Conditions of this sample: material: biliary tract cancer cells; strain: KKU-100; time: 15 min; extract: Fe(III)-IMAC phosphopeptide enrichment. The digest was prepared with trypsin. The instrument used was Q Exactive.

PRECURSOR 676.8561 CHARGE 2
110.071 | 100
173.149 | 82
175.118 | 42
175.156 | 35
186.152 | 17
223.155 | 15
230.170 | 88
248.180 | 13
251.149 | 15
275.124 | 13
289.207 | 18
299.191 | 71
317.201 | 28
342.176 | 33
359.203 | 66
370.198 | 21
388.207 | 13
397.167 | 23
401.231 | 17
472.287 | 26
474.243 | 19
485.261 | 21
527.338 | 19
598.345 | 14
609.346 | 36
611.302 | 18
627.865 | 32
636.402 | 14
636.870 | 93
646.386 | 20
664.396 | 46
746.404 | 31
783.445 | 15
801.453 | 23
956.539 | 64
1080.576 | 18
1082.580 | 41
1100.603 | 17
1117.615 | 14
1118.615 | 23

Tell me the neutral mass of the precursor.
M = (m/z − 1.00728) × 2 = 1351.698 Da.

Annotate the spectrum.
175.12 y(1) | 359.20 y(3) | 472.29 y(4) | 609.35 y(5) | 746.40 y(6) | 956.54 y(8) | 397.17 b(1) | 342.18 y(3)-NH3 | 646.39 b(4)-H3PO4 | 783.45 b(5)-H3PO4 | 627.87 parent-H3PO4(2+) | 388.21 int IHH | 485.26 int PIHH | 598.35 int PIHHI | 110.07 imm H | 230.17 whole tag

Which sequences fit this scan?
1) [TMT6plex]-S[Phospho]PIHHIPSR, probability 0.99

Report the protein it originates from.
Bcl-2-associated transcription factor 1 (BCLAF1, Q9NYF8), residues 290 to 298.